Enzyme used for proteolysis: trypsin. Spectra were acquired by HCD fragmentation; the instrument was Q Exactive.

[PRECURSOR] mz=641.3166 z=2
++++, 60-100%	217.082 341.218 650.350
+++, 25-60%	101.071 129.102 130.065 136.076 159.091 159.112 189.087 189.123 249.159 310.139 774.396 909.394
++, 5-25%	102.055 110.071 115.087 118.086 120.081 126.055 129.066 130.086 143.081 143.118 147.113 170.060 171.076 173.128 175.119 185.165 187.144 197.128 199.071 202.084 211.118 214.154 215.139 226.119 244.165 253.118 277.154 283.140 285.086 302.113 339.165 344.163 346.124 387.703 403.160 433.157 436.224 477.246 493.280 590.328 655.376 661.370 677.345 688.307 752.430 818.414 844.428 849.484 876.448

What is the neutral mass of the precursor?
In daltons, 1280.619, from (m/z − 1.00728) × 2.

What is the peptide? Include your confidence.
SEESPPPGQLAAV (99%)

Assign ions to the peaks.
101.071 = Imm-Q; 102.055 = Imm-E; 118.086 = y(1); 189.087 = a(2); 189.123 = y(2); 199.071 = b(2)-H2O; 217.082 = b(2); 283.140 = int PGQ; 346.124 = b(3); 433.157 = b(4); 477.246 = int PPPGQ; 493.280 = int PPGQL; 590.328 = int PPPGQL; 655.376 = y(7); 752.430 = y(8); 849.484 = y(9); 909.394 = b(9)

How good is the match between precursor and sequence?
Against the calculated m/z of 641.3197, the error is -4.8 ppm.

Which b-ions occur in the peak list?
b2, b3, b4 and b9.

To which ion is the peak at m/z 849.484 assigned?
The peak at m/z 849.484 comes from y(9), that is, the last 9 residues (PPPGQLAAV), charge 1+.